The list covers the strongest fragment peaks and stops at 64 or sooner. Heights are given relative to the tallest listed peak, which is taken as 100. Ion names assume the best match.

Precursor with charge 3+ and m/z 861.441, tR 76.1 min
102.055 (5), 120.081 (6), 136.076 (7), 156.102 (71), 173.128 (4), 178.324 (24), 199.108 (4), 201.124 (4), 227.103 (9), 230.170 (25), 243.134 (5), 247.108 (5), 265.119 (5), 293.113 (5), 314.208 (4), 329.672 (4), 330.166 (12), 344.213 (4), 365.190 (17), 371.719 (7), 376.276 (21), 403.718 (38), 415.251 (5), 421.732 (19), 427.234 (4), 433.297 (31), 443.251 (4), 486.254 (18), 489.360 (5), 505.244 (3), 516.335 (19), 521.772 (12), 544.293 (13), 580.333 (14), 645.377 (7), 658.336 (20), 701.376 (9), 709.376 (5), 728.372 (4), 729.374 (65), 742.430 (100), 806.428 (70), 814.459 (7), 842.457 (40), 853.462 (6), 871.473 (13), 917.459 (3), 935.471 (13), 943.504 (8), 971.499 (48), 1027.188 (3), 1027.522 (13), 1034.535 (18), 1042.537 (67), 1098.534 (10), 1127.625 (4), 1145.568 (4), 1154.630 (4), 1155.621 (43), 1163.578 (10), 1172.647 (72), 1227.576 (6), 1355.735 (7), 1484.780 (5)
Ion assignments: {"376.28": "y1 +K(tmt)", "433.30": "y2 +G", "580.33": "y3 +M(ox)", "709.38": "y4 +E", "806.43": "y5 +P", "403.72": "y5 2+", "935.47": "y6 +E", "1098.53": "y7 +Y", "1227.58": "y8 +E", "344.21": "b1 +(tmt)-N", "415.25": "b2 +A", "544.29": "b3 +E", "658.34": "b4 +N", "729.37": "b5 +A", "842.46": "b6 +I", "971.50": "b7 +E", "1042.54": "b8 +A", "1155.62": "b9 +L", "1355.74": "b10 +K(lac)", "1484.78": "b11 +E", "516.34": "y3-CH4SO", "645.38": "y4-CH4SO", "742.43": "y5-CH4SO", "371.72": "y5-CH4SO 2+", "871.47": "y6-CH4SO", "917.46": "y6-H2O", "1034.54": "y7-CH4SO", "1163.58": "y8-CH4SO", "701.38": "a5", "814.46": "a6", "943.50": "a7", "1127.63": "a9", "199.11": "int(EP-CO)", "227.10": "int(EP)", "243.13": "int(IE)", "265.12": "int(EY-CO)", "293.11": "int(EY)", "314.21": "int(LK(lac))", "330.17": "int(K(lac)E)", "443.25": "int(LK(lac)E)", "102.06": "imm E", "136.08": "imm Y", "230.17": "intact tag"}
Best match: (tmt)-NAENAIEALK(lac)EYEPEM(ox)GK(tmt)
Assignment confidence: 75%
Measured neutral mass: 2581.301 Da

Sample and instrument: Taxonomy: Mus musculus. The sample: strain: C57BL/6J; material: quadriceps muscle; extract: TiO2 phosphopeptide enrichment (acetyl-lysine flow-through); sex: male; mixed groups: young, aged, aged + Corylin, pooled reference. Proteins were proteolysed with trypsin. Measurements were performed with Orbitrap Fusion Lumos as the instrument.